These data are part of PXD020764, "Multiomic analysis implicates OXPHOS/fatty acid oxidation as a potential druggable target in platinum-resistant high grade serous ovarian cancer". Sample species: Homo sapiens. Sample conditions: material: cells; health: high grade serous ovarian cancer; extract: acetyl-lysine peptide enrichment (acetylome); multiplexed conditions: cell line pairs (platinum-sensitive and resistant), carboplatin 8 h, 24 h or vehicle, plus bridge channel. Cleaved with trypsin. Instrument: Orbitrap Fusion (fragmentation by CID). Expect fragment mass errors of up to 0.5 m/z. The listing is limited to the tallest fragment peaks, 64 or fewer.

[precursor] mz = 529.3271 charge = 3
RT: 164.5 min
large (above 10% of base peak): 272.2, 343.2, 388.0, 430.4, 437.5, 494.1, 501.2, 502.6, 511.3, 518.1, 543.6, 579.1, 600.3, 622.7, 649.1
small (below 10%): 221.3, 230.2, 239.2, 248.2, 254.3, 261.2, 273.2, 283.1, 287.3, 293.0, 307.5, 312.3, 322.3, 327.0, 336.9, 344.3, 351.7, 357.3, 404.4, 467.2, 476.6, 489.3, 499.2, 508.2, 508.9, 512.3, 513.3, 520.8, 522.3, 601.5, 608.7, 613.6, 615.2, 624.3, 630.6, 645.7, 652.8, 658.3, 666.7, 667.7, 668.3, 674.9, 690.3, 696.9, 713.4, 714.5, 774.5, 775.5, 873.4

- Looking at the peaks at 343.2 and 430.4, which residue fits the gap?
  It works out to 87.2, which fits serine (S) (residue mass 87.0).

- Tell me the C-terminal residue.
  That is arginine (R).

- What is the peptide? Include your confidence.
  1) [TMT6plex]-AAAFLAVLVASAPR [99%]

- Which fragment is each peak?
  y2 (272.2), y3 (343.2), y7++ (357.3), b6++ (388.0), y4 (430.4), b7++ (437.5), b8++ (494.1), y5 (501.2), b9++ (543.6), b10++ (579.1), y6 (600.3), y6 iso1 (601.5), b11++ (622.7), b12-H2O++ (649.1), y7 (713.4), y7 iso1 (714.5), b6 (774.5), b6 iso1 (775.5)

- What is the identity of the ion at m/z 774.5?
  At m/z 774.5 the ion is b6, which denotes the first 6 residues (AAAFLA), charge 1+.

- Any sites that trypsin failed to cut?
  Zero missed sites.

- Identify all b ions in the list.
  b6, b7, b8, b9, b10 and b11.

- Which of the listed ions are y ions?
  y2, y3, y4, y5, y6 and y7.